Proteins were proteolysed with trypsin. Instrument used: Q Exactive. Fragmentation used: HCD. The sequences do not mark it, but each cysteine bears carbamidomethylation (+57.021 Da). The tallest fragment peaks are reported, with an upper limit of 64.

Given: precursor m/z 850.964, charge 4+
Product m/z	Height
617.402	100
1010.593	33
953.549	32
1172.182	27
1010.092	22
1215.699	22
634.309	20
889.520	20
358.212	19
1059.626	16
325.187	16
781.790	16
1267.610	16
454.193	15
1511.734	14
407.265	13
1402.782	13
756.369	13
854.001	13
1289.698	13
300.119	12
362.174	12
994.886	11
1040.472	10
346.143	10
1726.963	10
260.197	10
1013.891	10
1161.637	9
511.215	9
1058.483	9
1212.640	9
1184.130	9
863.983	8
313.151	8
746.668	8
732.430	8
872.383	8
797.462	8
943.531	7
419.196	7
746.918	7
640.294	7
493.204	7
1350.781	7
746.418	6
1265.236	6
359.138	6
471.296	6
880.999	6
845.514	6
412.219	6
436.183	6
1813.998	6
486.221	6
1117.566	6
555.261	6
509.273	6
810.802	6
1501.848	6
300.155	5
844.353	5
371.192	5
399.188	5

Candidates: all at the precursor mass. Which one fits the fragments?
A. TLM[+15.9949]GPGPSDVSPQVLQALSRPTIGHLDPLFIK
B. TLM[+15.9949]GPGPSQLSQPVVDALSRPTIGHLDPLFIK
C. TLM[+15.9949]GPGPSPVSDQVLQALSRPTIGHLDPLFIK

TLM[+15.9949]GPGPSDVSPQVLQALSRPTIGHLDPLFIK, listed as A. Matched b and y ions: 24 for A, 14 for B and 17 for C.

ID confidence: firm
Fragment assignments:
260.197 y2
300.119 internal PSD
313.151 internal SPQ
325.187 internal PQV
358.212 internal PLF
359.138 internal M[+15.9949]GPG
362.174 b3
399.188 internal PSDV
407.265 y3
412.219 internal VSPQ
419.196 b4
454.193 internal PGPSD
471.296 internal PLFI
486.221 internal PSDVS
509.273 b6-CH4SO
555.261 b6-H2O
617.402 y5
732.430 y6
781.790 y21^3
797.462 y14^2
810.802 y22^3
845.514 y7
854.001 y15^2
872.383 b9
880.999 y16-NH3^2
889.520 y16^2
943.531 y26^3
953.549 y17^2
994.886 y28^3
1010.092 y18^2
1010.593 y18^2+i
1013.891 y29^3
1040.472 b11-H2O
1058.483 b11
1059.626 y19^2
1172.182 y21^2
1215.699 y22^2
1265.236 y23^2
1350.781 y12